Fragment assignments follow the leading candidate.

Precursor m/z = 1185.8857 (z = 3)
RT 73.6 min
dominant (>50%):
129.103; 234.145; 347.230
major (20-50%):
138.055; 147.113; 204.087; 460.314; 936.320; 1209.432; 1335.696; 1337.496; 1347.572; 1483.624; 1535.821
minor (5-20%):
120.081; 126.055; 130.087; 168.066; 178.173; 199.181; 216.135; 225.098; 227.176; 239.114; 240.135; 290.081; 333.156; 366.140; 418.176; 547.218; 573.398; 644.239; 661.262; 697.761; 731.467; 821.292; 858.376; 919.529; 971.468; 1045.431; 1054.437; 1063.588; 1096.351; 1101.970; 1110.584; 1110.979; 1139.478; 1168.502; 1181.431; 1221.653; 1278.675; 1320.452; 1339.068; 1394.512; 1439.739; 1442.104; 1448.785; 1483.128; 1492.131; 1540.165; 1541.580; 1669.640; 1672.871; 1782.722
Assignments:
mz,ion
234.145,y2+
129.103,y1-H2O+
347.230,y3+
1335.696,y15+
936.320,b7+
460.314,y4+
1337.496,b10+
1209.432,b9+
1535.821,y17+
1483.624,b28-NH3++
147.113,y1+
1347.572,b25++
1096.351,b8+
731.467,y7+
216.135,y2-H2O+
1448.785,y16+
1541.580,b12+
573.398,y5+
240.135,b2-H2O+
1278.675,y14+
1394.512,b11+
644.239,b5-NH3+
1483.128,b28-H2O++
1672.871,y18+
1339.068,b25-NH3++
130.087,y1-NH3+
547.218,b4+
1063.588,y11+
919.529,y9+
1669.640,b13+
661.262,b5+
1054.437,b17++
697.761,b11++
1045.431,b17-H2O++
290.081,internal-EC[+57.0215]
120.081,Imm-F
1221.653,y13+
1540.165,b29-NH3++
1110.979,b18++
1782.722,b14+
821.292,b6+
1101.970,b18-H2O++
239.114,internal-TH
418.176,b3+
333.156,internal-QGF
227.176,internal-LL
225.098,internal-HS
1492.131,b28++
199.181,internal-LL-CO
Sequence: KEC[+57.0215]ENC[+57.0215]DC[+57.0215]LQGFQLTHSLGGGTGSGMGTLLISK (very strong)
Molecular formula: C146H239N43O52S4
Calculated mass: 3554.6262 Da
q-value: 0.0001
Stretches of unproven order: K1-C3, G21-T22, G23-S24, G27-T28

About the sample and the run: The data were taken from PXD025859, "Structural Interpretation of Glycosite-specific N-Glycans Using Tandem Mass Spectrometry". Enzymatic digestion was performed using trypsin. The instrument was Orbitrap Fusion Lumos, and the fragmentation method was HCD.